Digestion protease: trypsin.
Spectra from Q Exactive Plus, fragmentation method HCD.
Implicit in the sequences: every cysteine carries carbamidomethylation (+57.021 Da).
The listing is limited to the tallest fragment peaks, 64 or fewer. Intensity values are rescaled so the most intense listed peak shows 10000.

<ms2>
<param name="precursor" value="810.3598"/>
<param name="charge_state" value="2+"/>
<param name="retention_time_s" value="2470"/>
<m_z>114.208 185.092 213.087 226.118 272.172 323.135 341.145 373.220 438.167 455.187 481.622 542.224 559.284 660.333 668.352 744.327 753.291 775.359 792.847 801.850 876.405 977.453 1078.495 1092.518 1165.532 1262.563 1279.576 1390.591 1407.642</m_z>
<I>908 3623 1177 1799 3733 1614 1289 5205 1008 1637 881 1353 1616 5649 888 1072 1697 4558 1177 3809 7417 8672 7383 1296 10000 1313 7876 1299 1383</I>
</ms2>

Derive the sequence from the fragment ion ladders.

Precursor (2+) at m/z 810.3598: neutral mass 1618.705 Da.

y ladder from the C-terminus, baseline water + proton = 19.018:
y2 272.172: +253.154 = a mass that would fit P + R
y3 373.220: +101.048 = T
y? 559.284: +186.064 = a mass that would fit W, or A + D, or E + G
y? 660.333: +101.049 = T
y? 775.359: +115.026 = D
y? 876.405: +101.046 = T
y? 977.453: +101.048 = T
y? 1078.495: +101.042 = T
y? 1165.532: +87.037 = S
y? 1279.576: +114.044 = N
y? 1407.642: +128.066 = Q
Intact peptide (MH+) less the final y ion: 212.07 = a mass that would fit D + P

Take a proton (1.007) as the start and read the b series from the N-terminus:
b2 213.087: +212.080 = a mass that would fit D + P
b3 341.145: +128.058 = Q
b4 455.187: +114.042 = N
b5 542.224: +87.037 = S

Combined: <212.080>QNSTTTDT<186.064>T<253.154>. These steps give only the mass of each gap.

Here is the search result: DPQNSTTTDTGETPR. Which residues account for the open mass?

212.080: DP, 212.080 by calculation
186.064: GE, 186.064 by calculation
253.154: PR, 253.154 by calculation
Its calculated mass is 1618.707 Da, and the precursor gives 1618.705.

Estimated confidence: 99%
Fragment ions: y11 at 1165.532; y9 at 977.453; y12 at 1279.576; y8 at 876.405; y10 at 1078.495; y6 at 660.333; y3 at 373.220; y7 at 775.359; p-NH3 2+ at 801.850; y2 at 272.172; a2 at 185.092; PQ internal at 226.118; b4 at 455.187; y5 at 559.284; b3-H2O at 323.135; y13 at 1407.642; b5 at 542.224; y12-NH3 at 1262.563; b3 at 341.145; b2 at 213.087; b4-NH3 at 438.167